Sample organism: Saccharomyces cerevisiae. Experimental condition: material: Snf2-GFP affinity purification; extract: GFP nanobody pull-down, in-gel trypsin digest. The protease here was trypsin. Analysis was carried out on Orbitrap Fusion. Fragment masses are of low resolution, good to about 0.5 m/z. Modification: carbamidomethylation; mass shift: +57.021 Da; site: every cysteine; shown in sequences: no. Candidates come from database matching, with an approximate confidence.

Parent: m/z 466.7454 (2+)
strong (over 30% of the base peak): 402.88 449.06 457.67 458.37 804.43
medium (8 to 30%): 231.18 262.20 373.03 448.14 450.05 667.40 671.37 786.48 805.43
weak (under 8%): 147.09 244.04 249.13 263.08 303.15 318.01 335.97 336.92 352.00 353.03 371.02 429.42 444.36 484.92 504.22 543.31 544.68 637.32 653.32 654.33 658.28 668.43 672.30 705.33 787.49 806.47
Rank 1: KHYLEDK
Confidence: 98%
Modifications: none | Error: -0.1 ppm | Cleavages seen: 5 of 6 | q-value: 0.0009 | From protein: SWI/SNF chromatin-remodeling complex subunit SNF5 (SNF5, P18480) | Taxon: Saccharomyces cerevisiae
Annotation: 147.09 y1, 249.13 b2-NH3, 262.20 y2, 402.88 y6^2+, 429.42 b3, 457.67 precursor-H2O^2+, 653.32 b5-H2O, 654.33 b5-NH3, 667.40 y5, 668.43 y5 iso1, 671.37 b5, 672.30 b5 iso1, 786.48 b6, 804.43 y6, 805.43 y6 iso1